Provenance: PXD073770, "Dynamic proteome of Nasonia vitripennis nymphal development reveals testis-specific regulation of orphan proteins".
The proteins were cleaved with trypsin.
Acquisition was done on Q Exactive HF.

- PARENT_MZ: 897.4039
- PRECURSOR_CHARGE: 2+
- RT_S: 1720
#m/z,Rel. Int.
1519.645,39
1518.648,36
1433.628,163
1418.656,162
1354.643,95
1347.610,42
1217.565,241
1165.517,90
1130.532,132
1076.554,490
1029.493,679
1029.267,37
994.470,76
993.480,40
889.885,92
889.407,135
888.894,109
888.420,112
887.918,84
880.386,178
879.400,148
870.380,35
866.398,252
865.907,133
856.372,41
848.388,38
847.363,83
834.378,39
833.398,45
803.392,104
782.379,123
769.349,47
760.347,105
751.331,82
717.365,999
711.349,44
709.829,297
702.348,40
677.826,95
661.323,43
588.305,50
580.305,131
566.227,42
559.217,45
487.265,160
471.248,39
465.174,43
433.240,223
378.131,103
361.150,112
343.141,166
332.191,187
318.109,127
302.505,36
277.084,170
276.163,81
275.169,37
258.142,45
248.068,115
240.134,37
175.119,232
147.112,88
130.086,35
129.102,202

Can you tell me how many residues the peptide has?
It has 16 residues.

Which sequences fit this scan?
C(cam)SLSESTPETNTPNTR (firm)

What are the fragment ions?
1029.49 [y9], 1217.57 [y11], 175.12 [y1], 343.14 [b3-H2O], 1433.63 [y13], 487.27 [y4], 1130.53 [y10], 248.07 [b2], 361.15 [b3], 888.89 [precursor-NH3^2+], 803.39 [y7], 276.16 [y2], 588.31 [y5], 559.22 [b5-H2O], 702.35 [y6], 1519.65 [b14 isotope], 1518.65 [b14]

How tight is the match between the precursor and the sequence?
m/z (calc) = 897.4022; error = +1.9 ppm.

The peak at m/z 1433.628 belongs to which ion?
Peak m/z 1433.628 -> y13: the last 13 residues (SESTPETNTPNTR), charge 1+.

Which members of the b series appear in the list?
b2, b3 and b14.

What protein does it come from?
Protein kinase domain-containing protein (A0A7M7H3E0), residues 961 to 976 (shared; other genes: 5).